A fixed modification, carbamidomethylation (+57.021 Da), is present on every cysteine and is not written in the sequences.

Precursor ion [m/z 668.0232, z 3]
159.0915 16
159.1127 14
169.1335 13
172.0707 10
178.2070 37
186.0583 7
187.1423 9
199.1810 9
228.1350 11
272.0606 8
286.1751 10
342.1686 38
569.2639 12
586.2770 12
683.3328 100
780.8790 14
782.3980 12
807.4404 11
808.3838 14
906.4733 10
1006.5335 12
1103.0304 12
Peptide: SVVQPSVGAAAGPVVPPCPGR
Assignment confidence: tentative
Ions assigned: 586.2770: y5 | 683.3328: y6 +P | 342.1686: y6++ | 782.3980: y7 +V | 286.1751: b3 +SVV | 807.4404: b9-H2O | 1006.5335: b12-H2O | 159.1127: a2 | 228.1350: internal-VQ

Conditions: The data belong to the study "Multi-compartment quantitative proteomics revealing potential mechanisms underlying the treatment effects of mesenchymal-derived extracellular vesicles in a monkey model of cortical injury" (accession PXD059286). Species of origin: Macaca mulatta. Conditions of this sample: material: depleted plasma; health: cortical injury of primary motor cortex; time: 14 days after injury (before second infusion). The sample was digested using trypsin. Instrument: Orbitrap Fusion Lumos, HCD.